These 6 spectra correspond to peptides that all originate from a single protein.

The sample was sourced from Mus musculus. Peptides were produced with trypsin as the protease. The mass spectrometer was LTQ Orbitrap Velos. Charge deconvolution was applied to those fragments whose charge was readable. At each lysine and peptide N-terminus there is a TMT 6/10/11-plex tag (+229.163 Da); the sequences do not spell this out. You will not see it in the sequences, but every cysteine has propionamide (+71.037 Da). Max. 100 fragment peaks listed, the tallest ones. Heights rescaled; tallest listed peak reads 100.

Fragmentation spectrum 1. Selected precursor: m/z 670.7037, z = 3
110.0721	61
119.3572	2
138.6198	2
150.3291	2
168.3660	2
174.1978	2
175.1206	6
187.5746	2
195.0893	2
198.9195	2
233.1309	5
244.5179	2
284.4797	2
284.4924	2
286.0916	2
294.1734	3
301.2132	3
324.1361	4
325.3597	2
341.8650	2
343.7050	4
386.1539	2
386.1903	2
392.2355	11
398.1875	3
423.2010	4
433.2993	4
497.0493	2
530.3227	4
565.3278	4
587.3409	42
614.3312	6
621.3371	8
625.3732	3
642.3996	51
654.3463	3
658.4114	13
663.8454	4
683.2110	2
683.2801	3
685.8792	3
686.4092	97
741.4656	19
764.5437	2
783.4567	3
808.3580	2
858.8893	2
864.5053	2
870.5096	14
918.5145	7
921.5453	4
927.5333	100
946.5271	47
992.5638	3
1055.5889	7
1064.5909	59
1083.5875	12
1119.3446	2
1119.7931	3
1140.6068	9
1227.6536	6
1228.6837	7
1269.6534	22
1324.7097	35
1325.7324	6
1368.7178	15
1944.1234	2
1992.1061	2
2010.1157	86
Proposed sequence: AASAGVPYHGEVPVSLAR
Reliability: very strong, 99%
Next best: none found
Peak identities: 927.5333 -> y9; 686.4092 -> b6; 2010.1157 -> precursor; 110.0721 -> imm H; 1064.5909 -> y10; 642.3996 -> y6; 946.5271 -> b8; 587.3409 -> b5; 1324.7097 -> y12; 1269.6534 -> b11; 741.4656 -> y7; 1368.7178 -> b12; 870.5096 -> y8; 658.4114 -> a6; 1083.5875 -> b9; 1140.6068 -> b10; 1055.5889 -> a9; 918.5145 -> b17^2+; 614.3312 -> y11^2+; 1227.6536 -> y11; 175.1206 -> y1; 423.2010 -> internal HGEV; 530.3227 -> b4; 301.2132 -> b1; 654.3463 -> y12-NH3^2+; 783.4567 -> b7; 398.1875 -> internal PYH; 625.3732 -> y6-NH3; 195.0893 -> internal HG

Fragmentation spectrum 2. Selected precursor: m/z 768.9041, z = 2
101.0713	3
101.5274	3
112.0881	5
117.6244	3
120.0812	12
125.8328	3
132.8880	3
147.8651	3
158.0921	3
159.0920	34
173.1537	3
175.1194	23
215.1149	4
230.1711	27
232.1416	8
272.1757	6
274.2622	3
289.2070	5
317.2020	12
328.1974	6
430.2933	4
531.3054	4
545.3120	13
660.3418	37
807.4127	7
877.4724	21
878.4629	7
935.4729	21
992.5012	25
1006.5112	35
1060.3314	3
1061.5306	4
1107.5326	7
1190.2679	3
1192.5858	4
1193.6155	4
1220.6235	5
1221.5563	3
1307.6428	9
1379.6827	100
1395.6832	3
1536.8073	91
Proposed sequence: SLDDFQAWLGR
Reliability: very strong, 99%
Next best: none found
Peak identities: 1536.8073 -> precursor; 660.3418 -> b4; 1006.5112 -> b7; 159.0920 -> imm W; 230.1711 -> cleaved tag; 992.5012 -> y8; 175.1194 -> y1; 877.4724 -> y7; 935.4729 -> b6; 545.3120 -> b3; 120.0812 -> imm F; 317.2020 -> b1; 232.1416 -> y2; 1107.5326 -> y9; 807.4127 -> b5; 328.1974 -> y3-NH3; 289.2070 -> a1; 112.0881 -> imm R-NH3; 1220.6235 -> y10; 430.2933 -> b2; 1192.5858 -> b8; 215.1149 -> y2-NH3; 531.3054 -> y4; 158.0921 -> y1-NH3; 101.0713 -> imm Q

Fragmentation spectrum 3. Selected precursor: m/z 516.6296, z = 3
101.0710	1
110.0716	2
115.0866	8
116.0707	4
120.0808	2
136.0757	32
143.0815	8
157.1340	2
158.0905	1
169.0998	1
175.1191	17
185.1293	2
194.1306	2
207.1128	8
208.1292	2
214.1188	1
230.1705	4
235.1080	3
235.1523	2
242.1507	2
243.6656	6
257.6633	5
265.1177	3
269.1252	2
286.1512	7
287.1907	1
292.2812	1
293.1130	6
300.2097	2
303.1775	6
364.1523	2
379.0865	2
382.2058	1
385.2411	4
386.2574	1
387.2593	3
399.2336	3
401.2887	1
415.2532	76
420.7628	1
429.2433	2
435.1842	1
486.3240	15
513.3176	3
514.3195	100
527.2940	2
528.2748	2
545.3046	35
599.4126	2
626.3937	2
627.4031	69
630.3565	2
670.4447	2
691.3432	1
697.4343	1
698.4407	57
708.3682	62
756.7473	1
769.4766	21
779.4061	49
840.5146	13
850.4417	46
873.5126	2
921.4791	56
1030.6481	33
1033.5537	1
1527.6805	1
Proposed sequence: GQVLAAAYELQR
Reliability: very strong, 99%
Next best: none found
Peak identities: 514.3195 -> b3; 415.2532 -> b2; 627.4031 -> b4; 708.3682 -> y5; 698.4407 -> b5; 921.4791 -> y8; 779.4061 -> y6; 850.4417 -> y7; 545.3046 -> y4; 136.0757 -> imm Y; 769.4766 -> b6; 175.1191 -> y1; 486.3240 -> a3; 840.5146 -> b7; 143.0815 -> internal AA; 207.1128 -> internal AY-CO; 115.0866 -> internal AA-CO; 286.1512 -> y2-NH3; 293.1130 -> internal YE; 303.1775 -> y2; 230.1705 -> cleaved tag; 265.1177 -> internal YE-CO; 235.1080 -> internal AY; 399.2336 -> y3-NH3; 387.2593 -> a2; 670.4447 -> a5; 364.1523 -> internal AYE; 599.4126 -> a4; 527.2940 -> y4-H2O; 242.1507 -> internal LQ; 528.2748 -> y4-NH3; 185.1293 -> internal LA; 157.1340 -> internal LA-CO; 435.1842 -> internal AAYE; 214.1188 -> internal AAA; 101.0710 -> imm Q; 158.0905 -> y1-NH3; 691.3432 -> y5-NH3; 287.1907 -> b1

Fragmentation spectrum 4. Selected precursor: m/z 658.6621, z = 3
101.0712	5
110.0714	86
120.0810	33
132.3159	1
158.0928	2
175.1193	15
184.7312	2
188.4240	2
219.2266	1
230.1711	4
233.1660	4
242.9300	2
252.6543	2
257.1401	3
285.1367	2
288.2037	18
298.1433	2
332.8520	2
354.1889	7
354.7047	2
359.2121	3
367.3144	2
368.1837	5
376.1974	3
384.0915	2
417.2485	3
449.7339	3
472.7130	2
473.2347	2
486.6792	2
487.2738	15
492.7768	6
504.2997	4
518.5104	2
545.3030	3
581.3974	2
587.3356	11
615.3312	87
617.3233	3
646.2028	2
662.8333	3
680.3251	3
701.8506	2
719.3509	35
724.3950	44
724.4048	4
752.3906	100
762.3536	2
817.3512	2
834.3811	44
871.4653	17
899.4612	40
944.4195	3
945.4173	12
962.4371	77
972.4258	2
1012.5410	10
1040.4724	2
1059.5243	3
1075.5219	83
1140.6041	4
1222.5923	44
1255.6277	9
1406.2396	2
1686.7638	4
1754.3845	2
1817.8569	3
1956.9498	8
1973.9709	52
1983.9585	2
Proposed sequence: EQQHFLQDCQELR
Reliability: very strong, 99%
Next best: none found
Peak identities: 752.3906 -> b4; 615.3312 -> b3; 110.0714 -> imm H; 1075.5219 -> y8; 962.4371 -> y7; 1973.9709 -> precursor; 724.3950 -> a4; 1222.5923 -> y9; 834.3811 -> y6; 899.4612 -> b5; 719.3509 -> y5; 120.0810 -> imm F; 288.2037 -> y2; 871.4653 -> a5; 487.2738 -> b2; 175.1193 -> y1; 945.4173 -> y7-NH3; 587.3356 -> a3; 1012.5410 -> b6; 1255.6277 -> b8; 101.0712 -> imm Q; 368.1837 -> b4-NH3^2+; 1686.7638 -> b11; 1140.6041 -> b7; 230.1711 -> cleaved tag; 680.3251 -> y10^2+; 359.2121 -> b1; 545.3030 -> y4; 257.1401 -> internal HF-CO; 944.4195 -> y7-H2O; 417.2485 -> y3; 817.3512 -> y6-NH3; 158.0928 -> y1-NH3; 285.1367 -> internal HF; 472.7130 -> y7-H2O^2+

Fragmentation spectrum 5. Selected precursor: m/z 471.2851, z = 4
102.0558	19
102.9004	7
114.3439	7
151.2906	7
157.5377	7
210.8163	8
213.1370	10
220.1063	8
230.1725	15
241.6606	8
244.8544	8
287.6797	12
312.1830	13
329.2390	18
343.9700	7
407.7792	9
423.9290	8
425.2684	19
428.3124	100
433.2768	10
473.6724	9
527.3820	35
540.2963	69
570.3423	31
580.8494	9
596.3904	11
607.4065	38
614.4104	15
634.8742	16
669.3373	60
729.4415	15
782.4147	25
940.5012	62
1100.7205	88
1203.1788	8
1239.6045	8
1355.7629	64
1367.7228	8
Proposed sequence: VVVSEKLEDLHR
Reliability: very strong, 99%
Next best: none found
Peak identities: 428.3124 -> b2; 1100.7205 -> b6; 540.2963 -> y4; 1355.7629 -> y9; 669.3373 -> y5; 607.4065 -> b7^2+; 527.3820 -> b3; 570.3423 -> y7^2+; 782.4147 -> y6; 425.2684 -> y3; 102.0558 -> imm E; 329.2390 -> b1; 634.8742 -> y8^2+; 230.1725 -> cleaved tag; 729.4415 -> b9^2+; 614.4104 -> b4; 312.1830 -> y2; 213.1370 -> y3^2+

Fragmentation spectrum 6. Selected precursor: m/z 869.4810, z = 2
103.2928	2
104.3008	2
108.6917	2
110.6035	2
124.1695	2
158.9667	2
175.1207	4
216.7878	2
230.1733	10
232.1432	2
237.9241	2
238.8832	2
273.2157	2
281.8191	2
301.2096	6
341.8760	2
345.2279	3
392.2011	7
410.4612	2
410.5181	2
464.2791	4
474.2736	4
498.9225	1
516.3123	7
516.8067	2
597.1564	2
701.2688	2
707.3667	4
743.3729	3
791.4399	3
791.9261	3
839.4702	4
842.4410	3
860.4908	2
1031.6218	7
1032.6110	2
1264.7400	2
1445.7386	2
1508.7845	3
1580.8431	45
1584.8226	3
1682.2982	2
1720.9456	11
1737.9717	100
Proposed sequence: AYAGDKAEEIGR
Reliability: very strong, 99%
Next best: none found
Peak identities: 1737.9717 -> precursor; 230.1733 -> cleaved tag; 1031.6218 -> y7; 516.3123 -> y7^2+; 301.2096 -> b1; 175.1207 -> y1; 464.2791 -> b2; 707.3667 -> b5; 474.2736 -> y4; 345.2279 -> y3; 273.2157 -> a1; 860.4908 -> precursor-H2O^2+; 232.1432 -> y2

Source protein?
Spectrin beta chain (Sptbn2, Q68FG2).